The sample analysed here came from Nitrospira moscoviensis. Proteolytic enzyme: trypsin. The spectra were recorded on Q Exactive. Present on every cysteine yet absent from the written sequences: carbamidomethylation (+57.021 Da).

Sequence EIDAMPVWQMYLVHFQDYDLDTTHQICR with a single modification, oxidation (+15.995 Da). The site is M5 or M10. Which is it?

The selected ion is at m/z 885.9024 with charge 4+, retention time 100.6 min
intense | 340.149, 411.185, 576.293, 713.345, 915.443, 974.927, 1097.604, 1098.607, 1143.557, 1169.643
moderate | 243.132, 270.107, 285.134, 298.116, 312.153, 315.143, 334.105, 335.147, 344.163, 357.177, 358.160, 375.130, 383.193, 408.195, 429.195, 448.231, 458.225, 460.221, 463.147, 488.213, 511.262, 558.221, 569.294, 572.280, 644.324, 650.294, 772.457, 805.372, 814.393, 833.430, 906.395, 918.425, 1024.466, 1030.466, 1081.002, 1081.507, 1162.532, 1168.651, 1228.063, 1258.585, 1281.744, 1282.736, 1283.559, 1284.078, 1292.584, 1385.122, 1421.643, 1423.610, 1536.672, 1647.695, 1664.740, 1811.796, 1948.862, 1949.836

Fits M5, not M10: y19++ at 1228.063 and y21++ at 1385.122. The modification lies on M5, hence EIDAM[Oxidation]PVWQMYLVHFQDYDLDTTHQICR.

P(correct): 0.98
Annotation: b3-H2O (340.149); b4-H2O (411.185); y7 (915.443); y15++ (974.927); y9 (1143.557); y4 (576.293); y5 (713.345); y8 (1030.466); WQ internal (315.143); y14 (1811.796); y11 (1421.643); DAM[Oxidation] internal (334.105); y3 (448.231); y14++ (906.395); y5++ (357.177); y10 (1258.585); y18++ (1162.532); y15 (1948.862); y6 (814.393); y12 (1536.672); b4 (429.195); y13 (1664.740); PVWQ internal (511.262); y21++ (1385.122); y2 (335.147); b3 (358.160); y19++ (1228.063); b2 (243.132); y16++ (1024.466); y17++ 13C (1081.507); b5-H2O (558.221); y7++ (458.225); HF internal (285.134); y9++ (572.280); MYL internal (408.195); y8+++ (344.163); PVWQMY internal (805.372); y13-NH3 (1647.695); y20-NH3++ (1283.559); y15+++ (650.294); y17++ (1081.002)